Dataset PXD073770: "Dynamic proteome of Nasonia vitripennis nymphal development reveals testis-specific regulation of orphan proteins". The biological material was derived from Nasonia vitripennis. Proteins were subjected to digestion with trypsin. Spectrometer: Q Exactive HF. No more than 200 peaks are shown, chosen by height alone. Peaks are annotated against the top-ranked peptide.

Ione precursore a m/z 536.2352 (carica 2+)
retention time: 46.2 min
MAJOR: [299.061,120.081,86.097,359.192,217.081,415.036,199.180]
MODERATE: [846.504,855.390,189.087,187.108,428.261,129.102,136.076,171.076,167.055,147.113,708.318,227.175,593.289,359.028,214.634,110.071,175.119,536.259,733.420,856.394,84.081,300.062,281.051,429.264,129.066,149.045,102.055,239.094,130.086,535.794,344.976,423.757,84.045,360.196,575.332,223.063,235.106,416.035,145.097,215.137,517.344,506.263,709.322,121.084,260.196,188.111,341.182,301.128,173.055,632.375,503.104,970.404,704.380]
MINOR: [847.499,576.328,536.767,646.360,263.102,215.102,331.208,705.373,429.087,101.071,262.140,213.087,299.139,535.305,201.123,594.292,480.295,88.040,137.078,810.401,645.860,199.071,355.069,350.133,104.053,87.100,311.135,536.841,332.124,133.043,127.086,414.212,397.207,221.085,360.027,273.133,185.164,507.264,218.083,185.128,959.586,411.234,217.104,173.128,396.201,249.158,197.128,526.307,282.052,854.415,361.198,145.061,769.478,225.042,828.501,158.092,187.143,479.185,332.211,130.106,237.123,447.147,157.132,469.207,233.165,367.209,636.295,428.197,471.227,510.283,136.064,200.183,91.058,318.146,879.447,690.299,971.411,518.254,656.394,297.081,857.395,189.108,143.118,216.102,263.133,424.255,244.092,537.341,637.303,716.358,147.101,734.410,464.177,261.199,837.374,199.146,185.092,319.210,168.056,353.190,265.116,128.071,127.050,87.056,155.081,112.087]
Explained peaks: y1 +K (147.113) | y2 +D (262.140) | y3 +P (359.192) | y4 +F (506.263) | y5 +S (593.289) | y6 +D (708.318) | y7 +F (855.390) | y7(2+) (428.197) | y8 +D (970.404) | b2 +TD (217.081) | y1-H2O (129.102) | y1-NH3 (130.086) | y3-H2O (341.182) | y6-H2O (690.299) | y7-H2O (837.374) | b2-H2O (199.071) | a2 (189.087) | int FDS-H2O (332.124) | int FDS (350.133) | immonium K-NH3 (84.081) | immonium D (88.040) | immonium F (120.081) | immonium F 13C (121.084) | y1-H2O 13C (130.106) | b2 13C (218.083) | y3 13C (360.196) | y3 13C2 (361.198) | y4 13C (507.264) | y5 13C (594.292) | y6 13C (709.322) | y7 13C (856.394) | y7 13C2 (857.395) | y8 13C (971.411)
Candidates, best first:
- TDFDSFPDK (99%)
Mods: none | Formula: C48H66N10O18 | Monoisotopic mass: 1070.4557 Da | Mass error: +0.2 ppm | Cleavages seen: 8 of 8 | Protein match: Alpha-1,4 glucan phosphorylase (100117812, A0A7M7H8P1) | Protein's organism: Nasonia vitripennis | Measured neutral mass: 1070.456 Da | Order not shown by the fragments: none